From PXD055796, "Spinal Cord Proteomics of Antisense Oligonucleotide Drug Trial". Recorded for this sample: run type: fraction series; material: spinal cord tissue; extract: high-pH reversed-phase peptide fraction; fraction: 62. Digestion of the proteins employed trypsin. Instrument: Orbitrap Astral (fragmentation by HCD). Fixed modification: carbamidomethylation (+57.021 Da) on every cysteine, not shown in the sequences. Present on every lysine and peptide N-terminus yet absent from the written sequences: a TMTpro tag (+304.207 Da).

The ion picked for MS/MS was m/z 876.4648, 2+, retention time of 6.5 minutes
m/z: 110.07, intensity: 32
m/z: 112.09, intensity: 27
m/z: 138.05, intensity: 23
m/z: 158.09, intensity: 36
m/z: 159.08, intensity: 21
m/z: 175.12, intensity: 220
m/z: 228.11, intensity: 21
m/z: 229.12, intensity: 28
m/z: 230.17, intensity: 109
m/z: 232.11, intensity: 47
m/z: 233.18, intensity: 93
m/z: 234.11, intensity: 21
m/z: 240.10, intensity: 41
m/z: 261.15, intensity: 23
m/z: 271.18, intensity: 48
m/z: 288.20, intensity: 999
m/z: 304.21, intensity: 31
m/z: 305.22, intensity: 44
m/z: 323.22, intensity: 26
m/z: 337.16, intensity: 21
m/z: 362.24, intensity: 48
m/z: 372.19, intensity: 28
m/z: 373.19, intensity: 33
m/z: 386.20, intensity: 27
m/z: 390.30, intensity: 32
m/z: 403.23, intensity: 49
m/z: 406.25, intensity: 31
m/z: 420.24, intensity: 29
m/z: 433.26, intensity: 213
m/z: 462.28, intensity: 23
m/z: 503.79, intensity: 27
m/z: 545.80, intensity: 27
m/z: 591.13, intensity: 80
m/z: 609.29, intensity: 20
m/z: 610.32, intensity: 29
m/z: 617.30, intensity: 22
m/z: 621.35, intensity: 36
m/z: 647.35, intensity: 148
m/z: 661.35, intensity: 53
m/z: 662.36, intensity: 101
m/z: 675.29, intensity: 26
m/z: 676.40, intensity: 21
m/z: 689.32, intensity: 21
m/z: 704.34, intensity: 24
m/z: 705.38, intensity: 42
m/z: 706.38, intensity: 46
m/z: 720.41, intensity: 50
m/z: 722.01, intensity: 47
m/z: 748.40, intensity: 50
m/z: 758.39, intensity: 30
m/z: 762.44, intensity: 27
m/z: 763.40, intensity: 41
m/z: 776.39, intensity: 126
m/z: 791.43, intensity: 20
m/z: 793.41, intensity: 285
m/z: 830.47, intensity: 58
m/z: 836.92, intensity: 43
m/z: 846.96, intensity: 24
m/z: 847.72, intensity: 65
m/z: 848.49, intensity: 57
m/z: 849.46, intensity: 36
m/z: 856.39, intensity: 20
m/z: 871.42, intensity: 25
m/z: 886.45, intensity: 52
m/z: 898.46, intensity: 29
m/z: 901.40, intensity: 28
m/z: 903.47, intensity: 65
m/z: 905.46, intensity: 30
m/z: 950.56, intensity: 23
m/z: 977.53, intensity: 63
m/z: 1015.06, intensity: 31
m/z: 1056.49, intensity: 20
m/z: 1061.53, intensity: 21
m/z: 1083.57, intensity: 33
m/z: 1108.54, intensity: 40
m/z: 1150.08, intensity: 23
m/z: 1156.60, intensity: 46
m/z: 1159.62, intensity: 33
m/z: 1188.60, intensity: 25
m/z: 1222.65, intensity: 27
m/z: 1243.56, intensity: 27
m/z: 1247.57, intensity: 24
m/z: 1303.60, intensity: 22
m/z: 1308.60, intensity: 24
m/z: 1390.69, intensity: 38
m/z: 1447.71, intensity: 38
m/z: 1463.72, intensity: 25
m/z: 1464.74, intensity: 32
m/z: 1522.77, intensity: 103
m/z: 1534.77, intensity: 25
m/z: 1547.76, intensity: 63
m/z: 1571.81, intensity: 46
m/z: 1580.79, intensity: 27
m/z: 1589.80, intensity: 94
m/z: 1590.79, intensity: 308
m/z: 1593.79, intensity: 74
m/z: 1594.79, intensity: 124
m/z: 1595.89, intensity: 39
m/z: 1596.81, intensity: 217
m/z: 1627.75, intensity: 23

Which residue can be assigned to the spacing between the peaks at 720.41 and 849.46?
gap=129.05; residue=glutamate (E); residue mass=129.04

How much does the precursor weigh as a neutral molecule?
1750.915 Da, which is the difference m/z − 1.00728 multiplied by 2.

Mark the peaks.
175.12 -> y1 +R; 288.20 -> y2 +I; 403.23 -> y3 +D; 903.47 -> y7; 1188.60 -> y10 +GVE; 1390.69 -> y12 +TT; 362.24 -> b1 +G; 621.35 -> b4 +TTG; 720.41 -> b5 +V; 849.46 -> b6 +E; 977.53 -> b7 +Q; 1464.74 -> b11; 158.09 -> y1-NH3; 271.18 -> y2-NH3; 386.20 -> y3-NH3; 758.39 -> y6-NH3; 886.45 -> y7-NH3; 1447.71 -> b11-NH3; 373.19 -> int(ICV); 112.09 -> immonium R-NH3

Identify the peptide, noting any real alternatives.
  GTTGVEQICVDIR (secure, 99%)

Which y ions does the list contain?
y1, y2, y3, y7, y10 and y12.

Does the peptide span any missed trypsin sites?
None were missed.